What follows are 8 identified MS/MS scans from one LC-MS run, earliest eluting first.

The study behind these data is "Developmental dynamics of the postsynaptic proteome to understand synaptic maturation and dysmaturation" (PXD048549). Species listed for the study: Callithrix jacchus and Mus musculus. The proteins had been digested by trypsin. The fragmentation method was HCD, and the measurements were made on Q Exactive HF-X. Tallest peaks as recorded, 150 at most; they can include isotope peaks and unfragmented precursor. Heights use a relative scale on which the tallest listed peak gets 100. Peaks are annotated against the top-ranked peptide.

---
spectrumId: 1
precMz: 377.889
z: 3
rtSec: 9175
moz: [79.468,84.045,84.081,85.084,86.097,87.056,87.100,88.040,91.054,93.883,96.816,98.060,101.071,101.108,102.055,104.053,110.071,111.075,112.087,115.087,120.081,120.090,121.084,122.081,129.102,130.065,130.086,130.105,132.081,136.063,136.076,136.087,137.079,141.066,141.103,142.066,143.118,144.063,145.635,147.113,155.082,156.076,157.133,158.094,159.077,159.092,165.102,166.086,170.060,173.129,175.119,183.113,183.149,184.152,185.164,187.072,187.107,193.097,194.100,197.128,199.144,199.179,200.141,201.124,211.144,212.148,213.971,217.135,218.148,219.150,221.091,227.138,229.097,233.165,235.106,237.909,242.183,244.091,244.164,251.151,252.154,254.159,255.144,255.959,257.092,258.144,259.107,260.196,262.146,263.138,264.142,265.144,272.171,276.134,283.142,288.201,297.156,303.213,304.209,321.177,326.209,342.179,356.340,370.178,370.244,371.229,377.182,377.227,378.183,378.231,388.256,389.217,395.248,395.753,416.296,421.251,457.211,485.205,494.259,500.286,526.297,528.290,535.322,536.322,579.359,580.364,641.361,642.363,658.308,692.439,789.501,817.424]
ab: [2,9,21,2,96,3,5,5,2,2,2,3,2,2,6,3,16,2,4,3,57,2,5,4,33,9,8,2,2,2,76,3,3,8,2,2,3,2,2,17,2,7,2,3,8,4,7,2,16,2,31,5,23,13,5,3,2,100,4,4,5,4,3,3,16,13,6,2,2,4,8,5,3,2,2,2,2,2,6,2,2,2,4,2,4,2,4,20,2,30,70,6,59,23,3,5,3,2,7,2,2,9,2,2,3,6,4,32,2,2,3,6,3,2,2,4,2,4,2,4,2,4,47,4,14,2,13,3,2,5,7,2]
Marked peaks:
* 175.119 = y1 +R
* 303.213 = y2 +K
* 416.296 = y3 +L
* 579.359 = y4 +Y
* 692.439 = y5 +I
* 789.501 = y6 +P
* 395.248 = y6^2+
* 187.072 = b2 +AD
* 244.091 = b3 +G
* 158.094 = y1-17
* 200.141 = y3-17^2+
* 159.077 = a2
* 84.081 = K-17 immonium
* 86.097 = L/I immonium
* 88.040 = D immonium
* 101.108 = K immonium
* 112.087 = R-17 immonium
* 136.076 = Y immonium
* 85.084 = K-17 immonium isotope
* 87.100 = L/I immonium isotope
* 137.079 = Y immonium isotope
* 395.753 = y6^2+ isotope
* 580.364 = y4 isotope
Best hit: ADGVPIYLKR
Assignment confidence: 0.99
Theoretical neutral mass: 1130.6448 Da; Protein match: Cytochrome c oxidase subunit 7A2-like, mitochondrial (COX7A2L, A0A8I4A3H8); Location: 70-79; Precursor neutral mass: 1130.645 Da; Order not shown by the fragments: A1-D2

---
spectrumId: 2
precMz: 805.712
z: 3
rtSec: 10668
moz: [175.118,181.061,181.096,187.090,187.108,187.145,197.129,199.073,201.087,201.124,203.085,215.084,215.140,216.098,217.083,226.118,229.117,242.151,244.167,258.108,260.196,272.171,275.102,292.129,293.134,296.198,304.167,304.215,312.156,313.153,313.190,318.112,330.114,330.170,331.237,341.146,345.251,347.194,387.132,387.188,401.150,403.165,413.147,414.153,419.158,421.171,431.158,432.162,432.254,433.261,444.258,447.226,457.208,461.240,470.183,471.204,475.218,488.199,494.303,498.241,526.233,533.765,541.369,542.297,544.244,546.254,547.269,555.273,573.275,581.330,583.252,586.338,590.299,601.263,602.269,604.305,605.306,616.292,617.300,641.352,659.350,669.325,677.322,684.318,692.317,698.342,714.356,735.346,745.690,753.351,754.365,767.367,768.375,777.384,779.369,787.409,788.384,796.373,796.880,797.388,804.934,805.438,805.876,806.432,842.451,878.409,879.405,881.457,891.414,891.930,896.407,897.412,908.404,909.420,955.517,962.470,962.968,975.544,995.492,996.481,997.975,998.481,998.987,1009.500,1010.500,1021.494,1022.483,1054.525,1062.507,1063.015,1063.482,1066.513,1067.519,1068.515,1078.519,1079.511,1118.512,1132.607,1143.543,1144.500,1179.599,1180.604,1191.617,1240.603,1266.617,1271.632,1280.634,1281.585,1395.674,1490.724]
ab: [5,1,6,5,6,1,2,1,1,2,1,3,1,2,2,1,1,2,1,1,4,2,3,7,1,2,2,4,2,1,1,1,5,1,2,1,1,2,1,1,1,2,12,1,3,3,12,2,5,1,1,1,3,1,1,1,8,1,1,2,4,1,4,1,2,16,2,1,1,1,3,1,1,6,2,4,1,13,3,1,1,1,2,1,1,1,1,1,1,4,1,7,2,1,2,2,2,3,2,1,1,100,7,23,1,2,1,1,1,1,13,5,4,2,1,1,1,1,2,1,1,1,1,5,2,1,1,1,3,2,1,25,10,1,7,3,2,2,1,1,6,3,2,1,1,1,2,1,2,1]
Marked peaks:
* 347.194 = y3 +AEK
* 616.292 = y6 +PGD
* 753.351 = y7 +H
* 881.457 = y8 +K
* 995.492 = y9 +N
* 498.241 = y9^2+
* 1271.632 = y11 +YI
* 962.470 = y16^2+
* 997.975 = y17^2+ +A
* 1062.507 = y18^2+ +E
* 292.129 = b2 +YQ
* 421.171 = b3 +E
* 1144.500 = b9
* 330.170 = y3-17
* 735.346 = y7-18
* 275.102 = b2-17
* 403.165 = b3-18
* 891.414 = b14-18^2+
* 293.134 = b2 isotope
* 617.300 = y6 isotope
* 962.968 = y16^2+ isotope
* 998.481 = y17^2+ isotope
* 998.987 = y17^2+ 2nd isotope
* 1063.015 = y18^2+ isotope
Best hit: YQEAFFDKDYINKHPGDAEK
Assignment confidence: 0.90
Theoretical neutral mass: 2414.1179 Da; Protein match: Dedicator of cytokinesis 3 (DOCK3, A0A2R8N6S9); Location: 1649-1668; Precursor neutral mass: 2414.114 Da; Order not shown by the fragments: Y1-Q2, F5-D9, Y10-I11, P15-D17, A18-K20

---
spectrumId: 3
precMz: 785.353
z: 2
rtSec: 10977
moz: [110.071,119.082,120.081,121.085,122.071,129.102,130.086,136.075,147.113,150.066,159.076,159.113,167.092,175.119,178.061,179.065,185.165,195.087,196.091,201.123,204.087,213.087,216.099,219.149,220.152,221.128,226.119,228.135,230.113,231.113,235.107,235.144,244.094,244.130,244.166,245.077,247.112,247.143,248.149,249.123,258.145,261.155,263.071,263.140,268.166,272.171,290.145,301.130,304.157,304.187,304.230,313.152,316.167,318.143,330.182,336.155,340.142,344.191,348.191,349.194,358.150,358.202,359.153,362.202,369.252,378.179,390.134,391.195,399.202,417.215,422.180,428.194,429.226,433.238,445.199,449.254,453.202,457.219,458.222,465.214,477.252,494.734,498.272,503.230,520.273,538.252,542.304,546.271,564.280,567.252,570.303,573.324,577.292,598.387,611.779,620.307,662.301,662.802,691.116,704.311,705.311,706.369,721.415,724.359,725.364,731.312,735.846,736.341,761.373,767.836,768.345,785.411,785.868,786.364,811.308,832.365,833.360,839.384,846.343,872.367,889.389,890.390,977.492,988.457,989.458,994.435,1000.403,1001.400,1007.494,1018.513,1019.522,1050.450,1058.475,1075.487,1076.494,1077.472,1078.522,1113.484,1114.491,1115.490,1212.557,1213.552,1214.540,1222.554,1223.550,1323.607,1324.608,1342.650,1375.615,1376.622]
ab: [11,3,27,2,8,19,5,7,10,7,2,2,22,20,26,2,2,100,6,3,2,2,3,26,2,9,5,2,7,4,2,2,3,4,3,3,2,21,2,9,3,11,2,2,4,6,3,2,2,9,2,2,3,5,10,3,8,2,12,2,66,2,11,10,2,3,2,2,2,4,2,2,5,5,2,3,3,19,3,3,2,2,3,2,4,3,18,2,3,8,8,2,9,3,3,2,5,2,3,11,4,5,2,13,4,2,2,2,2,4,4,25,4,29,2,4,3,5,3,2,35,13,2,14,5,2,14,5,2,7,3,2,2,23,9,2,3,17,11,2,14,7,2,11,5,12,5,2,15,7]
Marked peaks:
* 147.113 = y1 +K
* 261.155 = y2 +N
* 362.202 = y3 +T
* 433.238 = y4 +A
* 520.273 = y5 +S
* 577.292 = y6 +G
* 724.359 = y7 +F
* 839.384 = y8 +D
* 1000.403 = y9 +C(cm)
* 1113.484 = y10 +L
* 1212.557 = y11 +V
* 1375.615 = y12 +Y
* 195.087 = b2 +GH
* 358.150 = b3 +Y
* 457.219 = b4 +V
* 570.303 = b5 +L
* 731.312 = b6 +C(cm)
* 846.343 = b7 +D
* 129.102 = y1-18
* 130.086 = y1-17
* 244.130 = y2-17
* 344.191 = y3-18
* 340.142 = b3-18
* 167.092 = a2
* 429.226 = a4
* 542.304 = a5
* 159.076 = SA internal
* 216.099 = TN internal
* 235.144 = YV-28 internal
* 263.140 = YV internal
* 301.130 = HY internal
* 390.134 = LC(cm)D internal
* 110.071 = H immonium
* 120.081 = F immonium
* 136.075 = Y immonium
* 121.085 = F immonium isotope
* 196.091 = b2 isotope
* 359.153 = b3 isotope
* 458.222 = b4 isotope
* 725.364 = y7 isotope
* 1001.400 = y9 isotope
* 1114.491 = y10 isotope
* 1115.490 = y10 2nd isotope
* 1213.552 = y11 isotope
* 1376.622 = y12 isotope
Best hit: GHYVLC(cm)DFGSATNK
Assignment confidence: 0.99
Theoretical neutral mass: 1568.6929 Da; Precursor neutral mass: 1568.691 Da; Order not shown by the fragments: G1-H2
Another precursor seems to contribute: VFTFSVGQHNYDR, 2+, precursor 785.38. Ions: y1 175.119, b2 247.143, y2 290.145, b3 348.191, y4 567.252, y5 704.311, y6 832.365, y7 889.389, y8 988.457, y9 1075.487, y10 1222.554, y11 1323.607

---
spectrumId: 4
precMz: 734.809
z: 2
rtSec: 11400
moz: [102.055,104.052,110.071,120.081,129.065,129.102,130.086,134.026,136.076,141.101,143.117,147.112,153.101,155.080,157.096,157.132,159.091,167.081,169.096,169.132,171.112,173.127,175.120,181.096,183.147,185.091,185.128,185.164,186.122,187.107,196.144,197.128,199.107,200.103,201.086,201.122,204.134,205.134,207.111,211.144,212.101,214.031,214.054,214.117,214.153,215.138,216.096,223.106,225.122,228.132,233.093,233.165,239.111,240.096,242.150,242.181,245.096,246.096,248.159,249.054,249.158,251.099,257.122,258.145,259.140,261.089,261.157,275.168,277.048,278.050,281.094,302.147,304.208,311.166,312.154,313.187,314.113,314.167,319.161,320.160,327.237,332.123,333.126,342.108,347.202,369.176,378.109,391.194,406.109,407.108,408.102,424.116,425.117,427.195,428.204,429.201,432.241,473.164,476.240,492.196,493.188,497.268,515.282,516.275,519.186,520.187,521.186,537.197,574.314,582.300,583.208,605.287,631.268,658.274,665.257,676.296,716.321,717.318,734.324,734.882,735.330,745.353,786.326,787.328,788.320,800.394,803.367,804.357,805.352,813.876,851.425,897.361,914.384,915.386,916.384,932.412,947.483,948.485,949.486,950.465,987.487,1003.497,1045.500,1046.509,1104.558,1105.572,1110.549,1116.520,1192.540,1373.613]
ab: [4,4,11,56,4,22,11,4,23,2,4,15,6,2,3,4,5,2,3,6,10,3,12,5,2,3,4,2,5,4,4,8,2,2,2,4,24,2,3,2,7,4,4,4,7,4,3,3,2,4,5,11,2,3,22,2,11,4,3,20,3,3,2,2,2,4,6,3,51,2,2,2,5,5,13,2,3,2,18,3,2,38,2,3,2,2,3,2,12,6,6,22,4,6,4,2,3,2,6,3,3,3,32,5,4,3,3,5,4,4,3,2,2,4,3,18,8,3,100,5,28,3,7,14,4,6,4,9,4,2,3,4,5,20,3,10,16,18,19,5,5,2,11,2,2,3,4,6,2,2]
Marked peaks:
* 147.112 = y1 +K
* 204.134 = y2 +G
* 319.161 = y3 +D
* 515.282 = y5 +PV
* 676.296 = y6 +C(cm)
* 804.357 = y7 +Q
* 932.412 = y8 +Q
* 1045.500 = y9 +L
* 277.048 = b2 +DC(cm)
* 424.116 = b3 +F
* 537.197 = b4 +L
* 665.257 = b5 +Q
* 129.102 = y1-18
* 130.086 = y1-17
* 186.122 = y2-18
* 187.107 = y2-17
* 497.268 = y5-18
* 787.328 = y7-17
* 915.386 = y8-17
* 406.109 = b3-18
* 519.186 = b4-18
* 249.054 = a2
* 169.132 = PV-28 internal
* 197.128 = PV internal
* 214.153 = LQ-28 internal
* 233.165 = FL-28 internal
* 242.150 = LQ internal
* 257.122 = QQ internal
* 261.157 = FL internal
* 312.154 = PVD internal
* 369.176 = PVDG internal
* 120.081 = F immonium
* 278.050 = b2 isotope
* 425.117 = b3 isotope
* 520.187 = b4-18 isotope
* 916.384 = y8-17 isotope
* 1046.509 = y9 isotope
Best hit: DC(cm)FLQQC(cm)PVDGK
Assignment confidence: 0.99
Theoretical neutral mass: 1467.6010 Da; Precursor neutral mass: 1467.603 Da; Order not shown by the fragments: D1-C2, P8-V9

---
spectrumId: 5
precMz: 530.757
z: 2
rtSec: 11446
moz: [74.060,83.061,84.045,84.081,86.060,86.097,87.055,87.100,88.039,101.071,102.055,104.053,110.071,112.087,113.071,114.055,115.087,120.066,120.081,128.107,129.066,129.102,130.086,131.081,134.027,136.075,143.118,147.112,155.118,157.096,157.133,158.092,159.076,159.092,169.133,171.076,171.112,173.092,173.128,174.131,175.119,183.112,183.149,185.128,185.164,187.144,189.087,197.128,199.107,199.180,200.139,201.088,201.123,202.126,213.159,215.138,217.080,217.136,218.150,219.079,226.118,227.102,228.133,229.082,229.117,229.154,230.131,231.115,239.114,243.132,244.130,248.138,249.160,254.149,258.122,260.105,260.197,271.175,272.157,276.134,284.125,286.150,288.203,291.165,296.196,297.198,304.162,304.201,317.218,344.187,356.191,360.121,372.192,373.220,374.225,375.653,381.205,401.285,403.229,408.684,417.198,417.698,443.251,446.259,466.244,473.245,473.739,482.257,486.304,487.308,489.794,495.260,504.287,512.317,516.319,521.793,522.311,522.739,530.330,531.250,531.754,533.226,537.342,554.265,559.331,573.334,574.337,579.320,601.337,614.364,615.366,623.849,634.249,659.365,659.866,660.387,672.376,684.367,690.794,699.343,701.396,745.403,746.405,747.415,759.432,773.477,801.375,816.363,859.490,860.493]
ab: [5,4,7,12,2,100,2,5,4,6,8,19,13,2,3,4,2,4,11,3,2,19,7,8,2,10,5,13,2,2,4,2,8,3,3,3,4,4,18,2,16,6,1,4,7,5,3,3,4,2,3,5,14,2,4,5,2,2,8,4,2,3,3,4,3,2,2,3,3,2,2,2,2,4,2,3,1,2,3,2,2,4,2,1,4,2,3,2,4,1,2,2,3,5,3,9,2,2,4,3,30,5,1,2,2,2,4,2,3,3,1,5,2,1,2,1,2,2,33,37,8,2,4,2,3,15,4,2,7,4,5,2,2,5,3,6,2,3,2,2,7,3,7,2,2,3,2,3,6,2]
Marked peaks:
* 175.119 = y1 +R
* 304.162 = y2 +E
* 403.229 = y3 +V
* 516.319 = y4 +L
* 573.334 = y5 +G
* 701.396 = y6 +Q
* 114.055 = b1 +(ac)-A
* 229.082 = b2 +D
* 360.121 = b3 +M
* 158.092 = y1-17
* 286.150 = y2-18
* 684.367 = y6-17
* 86.060 = a1
* 201.088 = a2
* 84.045 = E-18 immonium
* 86.097 = L/I immonium
* 88.039 = D immonium
* 101.071 = Q immonium
* 102.055 = E immonium
* 104.053 = M immonium
* 112.087 = R-17 immonium
* 87.100 = L/I immonium isotope
* 574.337 = y5 isotope
Best hit: (ac)-ADMQGLVER
Assignment confidence: 0.99
Theoretical neutral mass: 1059.5019 Da; Protein match: Adenylyl cyclase-associated protein (CAP2, F6ULQ9); Location: 2-10; Precursor neutral mass: 1059.499 Da; Order not shown by the fragments: none

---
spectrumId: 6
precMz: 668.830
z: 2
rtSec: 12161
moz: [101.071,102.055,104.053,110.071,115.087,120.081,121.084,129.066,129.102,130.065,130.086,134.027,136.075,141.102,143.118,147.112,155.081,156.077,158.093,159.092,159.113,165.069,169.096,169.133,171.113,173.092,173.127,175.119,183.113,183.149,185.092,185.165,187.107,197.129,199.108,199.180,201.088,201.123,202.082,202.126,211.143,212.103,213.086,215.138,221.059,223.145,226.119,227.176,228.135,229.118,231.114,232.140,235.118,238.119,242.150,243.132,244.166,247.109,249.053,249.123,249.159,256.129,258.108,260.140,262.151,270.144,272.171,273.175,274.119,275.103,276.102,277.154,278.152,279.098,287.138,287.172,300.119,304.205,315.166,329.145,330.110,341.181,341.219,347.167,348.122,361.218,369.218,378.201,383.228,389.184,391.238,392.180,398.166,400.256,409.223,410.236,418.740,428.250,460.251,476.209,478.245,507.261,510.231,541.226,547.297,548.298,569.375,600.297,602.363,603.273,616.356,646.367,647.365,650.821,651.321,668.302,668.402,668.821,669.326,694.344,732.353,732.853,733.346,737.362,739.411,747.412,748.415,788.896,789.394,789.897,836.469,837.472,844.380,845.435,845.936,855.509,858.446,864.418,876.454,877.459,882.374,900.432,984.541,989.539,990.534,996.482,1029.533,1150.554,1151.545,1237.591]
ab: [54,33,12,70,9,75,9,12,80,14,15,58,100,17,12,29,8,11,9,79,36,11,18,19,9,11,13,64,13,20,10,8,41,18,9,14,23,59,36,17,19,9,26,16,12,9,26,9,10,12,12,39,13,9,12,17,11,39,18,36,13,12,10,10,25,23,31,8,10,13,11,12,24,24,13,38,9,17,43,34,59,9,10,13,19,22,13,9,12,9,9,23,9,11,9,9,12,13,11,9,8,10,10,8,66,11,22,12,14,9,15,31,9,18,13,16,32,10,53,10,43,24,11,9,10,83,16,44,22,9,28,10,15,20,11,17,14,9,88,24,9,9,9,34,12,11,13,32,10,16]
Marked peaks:
* 175.119 = y1 +R
* 262.151 = y2 +S
* 361.218 = y3 +V
* 547.297 = y4 +W
* 646.367 = y5 +V
* 747.412 = y6 +T
* 876.454 = y7 +E
* 989.539 = y8 +L
* 1150.554 = y9 +C(cm)
* 1237.591 = y10 +S
* 187.107 = b2 +VS
* 348.122 = b3 +C(cm)
* 158.093 = y1-17
* 858.446 = y7-18
* 169.096 = b2-18
* 330.110 = b3-18
* 159.113 = a2
* 102.055 = E immonium
* 159.092 = W immonium
* 548.298 = y4 isotope
* 647.365 = y5 isotope
* 748.415 = y6 isotope
* 877.459 = y7 isotope
* 990.534 = y8 isotope
Best hit: VSC(cm)LETVWVSR
Assignment confidence: 0.99
Theoretical neutral mass: 1335.6493 Da; Precursor neutral mass: 1335.645 Da; Order not shown by the fragments: none

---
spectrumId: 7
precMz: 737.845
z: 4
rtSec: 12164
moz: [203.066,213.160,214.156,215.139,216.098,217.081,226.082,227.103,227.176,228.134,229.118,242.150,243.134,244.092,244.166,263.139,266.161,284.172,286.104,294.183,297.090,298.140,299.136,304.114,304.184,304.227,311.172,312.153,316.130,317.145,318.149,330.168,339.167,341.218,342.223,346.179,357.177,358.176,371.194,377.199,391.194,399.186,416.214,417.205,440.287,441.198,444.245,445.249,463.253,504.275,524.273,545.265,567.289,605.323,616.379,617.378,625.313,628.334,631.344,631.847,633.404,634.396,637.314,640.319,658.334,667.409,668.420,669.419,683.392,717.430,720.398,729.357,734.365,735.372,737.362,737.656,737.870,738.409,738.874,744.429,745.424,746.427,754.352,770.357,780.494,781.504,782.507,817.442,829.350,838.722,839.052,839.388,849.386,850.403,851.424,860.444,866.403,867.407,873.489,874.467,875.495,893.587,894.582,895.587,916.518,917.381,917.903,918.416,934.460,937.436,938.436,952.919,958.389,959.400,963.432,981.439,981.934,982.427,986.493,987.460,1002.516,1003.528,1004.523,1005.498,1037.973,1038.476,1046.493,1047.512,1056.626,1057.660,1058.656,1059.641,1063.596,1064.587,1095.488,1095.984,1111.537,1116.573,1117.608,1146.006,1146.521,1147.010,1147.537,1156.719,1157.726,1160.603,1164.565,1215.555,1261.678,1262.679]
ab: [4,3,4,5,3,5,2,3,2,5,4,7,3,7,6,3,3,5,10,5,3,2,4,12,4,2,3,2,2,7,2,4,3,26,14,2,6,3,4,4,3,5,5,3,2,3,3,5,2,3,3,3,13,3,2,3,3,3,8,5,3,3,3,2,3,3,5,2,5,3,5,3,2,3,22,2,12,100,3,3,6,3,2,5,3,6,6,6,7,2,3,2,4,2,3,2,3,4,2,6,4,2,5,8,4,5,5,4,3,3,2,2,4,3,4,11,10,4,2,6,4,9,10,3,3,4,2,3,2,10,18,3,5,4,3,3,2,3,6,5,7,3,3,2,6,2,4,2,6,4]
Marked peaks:
* 284.172 = y2 +HK
* 567.289 = y5 +PGE
* 829.350 = y7 +TC(cm)
* 958.389 = y8 +E
* 952.919 = y17^2+
* 981.439 = y18^2+ +G
* 1037.973 = y19^2+ +L
* 1095.488 = y20^2+ +D
* 1146.006 = y21^2+ +T
* 203.066 = b2 +SD
* 304.114 = b3 +T
* 417.205 = b4 +L
* 545.265 = b5 +Q
* 658.334 = b6 +I
* 266.161 = y2-18
* 286.104 = b3-18
* 399.186 = b4-18
* 640.319 = b6-18
* 735.372 = b15-17^2+
* 937.436 = b18-18^2+
* 987.460 = b19-17^2+
* 216.098 = GAS internal
* 242.150 = LGA internal
* 312.153 = DTL-18 internal
* 330.168 = DTL internal
* 357.177 = DLGA internal
* 959.400 = y8 isotope
* 981.934 = y18^2+ isotope
* 1038.476 = y19^2+ isotope
* 1095.984 = y20^2+ isotope
Best hit: SDTLQITDLGASGAREEFVETC(cm)PGEHK
Assignment confidence: 0.90
Theoretical neutral mass: 2947.3505 Da; Protein match: Microtubule-associated protein (MAP2, A0A2R8P7U8); Location: 1418-1444; Precursor neutral mass: 2947.351 Da; Order not shown by the fragments: S1-D2, A11-V19, T21-C22, P23-E25, H26-K27

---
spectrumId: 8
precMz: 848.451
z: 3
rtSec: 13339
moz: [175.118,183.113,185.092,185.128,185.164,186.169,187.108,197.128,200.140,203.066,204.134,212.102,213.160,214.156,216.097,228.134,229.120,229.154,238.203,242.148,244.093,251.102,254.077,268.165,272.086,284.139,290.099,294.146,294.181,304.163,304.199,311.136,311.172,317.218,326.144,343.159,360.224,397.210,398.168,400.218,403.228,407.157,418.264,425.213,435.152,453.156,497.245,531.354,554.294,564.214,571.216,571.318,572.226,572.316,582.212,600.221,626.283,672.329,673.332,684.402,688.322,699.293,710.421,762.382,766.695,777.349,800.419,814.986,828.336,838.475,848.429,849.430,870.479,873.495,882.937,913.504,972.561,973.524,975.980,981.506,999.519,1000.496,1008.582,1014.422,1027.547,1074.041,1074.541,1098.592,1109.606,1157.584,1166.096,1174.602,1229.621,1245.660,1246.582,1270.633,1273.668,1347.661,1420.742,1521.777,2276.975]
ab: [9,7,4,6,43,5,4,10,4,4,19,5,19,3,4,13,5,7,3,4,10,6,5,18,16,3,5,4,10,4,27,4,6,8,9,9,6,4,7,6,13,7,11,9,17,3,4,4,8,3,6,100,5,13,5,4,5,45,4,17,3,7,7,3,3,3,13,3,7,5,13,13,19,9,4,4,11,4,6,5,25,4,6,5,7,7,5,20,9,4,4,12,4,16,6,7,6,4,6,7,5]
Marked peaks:
* 204.134 = y2 +GK
* 317.218 = y3 +I
* 418.264 = y4 +T
* 531.354 = y5 +I
* 873.495 = y8 +DQV
* 972.561 = y9 +V
* 1166.096 = y20^2+
* 213.160 = b2 +VI
* 1229.621 = b10
* 672.329 = b11^2+ +N
* 187.108 = y2-17
* 1157.584 = y20-17^2+
* 185.164 = a2
* 343.159 = NDI internal
* 186.169 = a2 isotope
Best hit: VILDC(cm)ERDKVNDIVDQVITIGK
Assignment confidence: 0.90
Theoretical neutral mass: 2542.3313 Da; Precursor neutral mass: 2542.331 Da; Order not shown by the fragments: V1-I2, L3-V10, D12-I13, D15-V17, G21-K22